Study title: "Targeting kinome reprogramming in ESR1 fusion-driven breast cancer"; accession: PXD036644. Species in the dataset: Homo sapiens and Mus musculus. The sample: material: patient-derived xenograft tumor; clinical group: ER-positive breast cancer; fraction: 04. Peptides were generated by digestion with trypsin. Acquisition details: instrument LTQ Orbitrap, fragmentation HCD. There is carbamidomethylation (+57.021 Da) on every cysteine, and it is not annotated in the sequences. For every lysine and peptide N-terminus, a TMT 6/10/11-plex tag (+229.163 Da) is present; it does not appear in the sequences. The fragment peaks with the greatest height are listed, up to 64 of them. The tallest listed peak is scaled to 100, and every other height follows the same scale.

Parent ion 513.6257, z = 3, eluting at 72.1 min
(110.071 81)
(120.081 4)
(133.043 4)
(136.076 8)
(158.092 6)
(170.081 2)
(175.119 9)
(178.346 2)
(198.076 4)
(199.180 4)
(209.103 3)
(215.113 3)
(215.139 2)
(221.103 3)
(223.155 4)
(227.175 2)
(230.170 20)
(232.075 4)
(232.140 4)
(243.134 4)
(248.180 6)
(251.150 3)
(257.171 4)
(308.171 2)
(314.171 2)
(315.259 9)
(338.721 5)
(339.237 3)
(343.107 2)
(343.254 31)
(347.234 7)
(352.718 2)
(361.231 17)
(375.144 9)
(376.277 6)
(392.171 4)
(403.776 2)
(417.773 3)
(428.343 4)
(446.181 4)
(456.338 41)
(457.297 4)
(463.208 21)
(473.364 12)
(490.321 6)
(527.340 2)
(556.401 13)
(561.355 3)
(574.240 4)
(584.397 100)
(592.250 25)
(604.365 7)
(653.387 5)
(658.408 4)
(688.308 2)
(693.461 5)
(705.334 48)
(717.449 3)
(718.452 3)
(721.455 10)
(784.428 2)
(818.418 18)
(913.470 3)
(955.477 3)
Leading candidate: LLQHLLEACGR
Probability correct: 99%
Close rivals: none
Modifications: only the fixed ones
Precursor error: -3.2 ppm
Explained intensity: 81%
Bonds covered: 10 of 10
Source protein: Pyrroline-5-carboxylate reductase 3 (PYCR3, Q53H96)
Observed mass: 1537.855 Da
Residues the ladder does not order: none
Fragment matches:
175.119	y1
232.140	y2
392.171	y3
463.208	y4
592.250	y5
705.334	y6
818.418	y7
955.477	y8
343.254	b1
456.338	b2
584.397	b3
721.455	b4
361.231	b4^2
417.773	b5^2
158.092	y1-NH3
215.113	y2-NH3
375.144	y3-NH3
446.181	y4-NH3
574.240	y5-H2O
688.308	y6-NH3
352.718	b4-NH3^2
315.259	a1
428.343	a2
556.401	a3
693.461	a4
199.180	internal LL-CO
215.139	internal LE-CO
223.155	internal HL-CO
227.175	internal LL
232.075	internal AC
243.134	internal LE
251.150	internal HL
314.171	internal LEA
110.071	imm(H)
133.043	imm(C(cam))
230.170	tag ion